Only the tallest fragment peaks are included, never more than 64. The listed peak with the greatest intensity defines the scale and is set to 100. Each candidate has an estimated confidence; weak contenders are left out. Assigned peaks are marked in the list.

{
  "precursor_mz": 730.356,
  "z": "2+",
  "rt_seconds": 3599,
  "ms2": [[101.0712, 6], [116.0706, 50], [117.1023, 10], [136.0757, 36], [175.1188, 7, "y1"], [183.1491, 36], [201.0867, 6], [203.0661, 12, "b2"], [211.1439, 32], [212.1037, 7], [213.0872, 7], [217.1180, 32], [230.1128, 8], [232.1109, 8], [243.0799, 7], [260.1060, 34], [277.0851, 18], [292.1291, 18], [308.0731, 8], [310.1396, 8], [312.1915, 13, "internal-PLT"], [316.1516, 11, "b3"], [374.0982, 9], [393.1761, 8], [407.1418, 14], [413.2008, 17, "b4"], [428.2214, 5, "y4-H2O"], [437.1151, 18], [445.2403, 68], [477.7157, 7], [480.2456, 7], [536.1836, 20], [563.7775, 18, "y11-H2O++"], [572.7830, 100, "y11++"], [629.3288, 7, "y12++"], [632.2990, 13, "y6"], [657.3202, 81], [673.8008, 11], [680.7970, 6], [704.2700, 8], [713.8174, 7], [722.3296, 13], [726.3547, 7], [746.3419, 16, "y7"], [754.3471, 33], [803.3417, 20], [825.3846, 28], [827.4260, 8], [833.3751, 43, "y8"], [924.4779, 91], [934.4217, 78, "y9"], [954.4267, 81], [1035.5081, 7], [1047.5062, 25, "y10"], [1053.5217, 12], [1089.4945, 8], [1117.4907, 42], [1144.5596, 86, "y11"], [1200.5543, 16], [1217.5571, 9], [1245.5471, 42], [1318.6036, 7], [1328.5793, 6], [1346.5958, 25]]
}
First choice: SDIPLTSNGEEAAR
How sure: 99%
Modified residues: none
Intensity explained: 30%
Bonds covered: 8 of 13
Observed mass: 1458.697 Da
Another precursor seems to contribute: VC(+57.02)M(+15.99)EPGIPDPNSK (2+), giving b2 260.11, b3 407.14, y4 445.24, b4 536.18, y6 657.32, b7 803.34, y8 827.43, y9 924.48, y10 1053.52, y11 1200.55

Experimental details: Peptides were generated by digestion with trypsin. The fragmentation method was HCD, and the measurements were made on Orbitrap Exploris 480.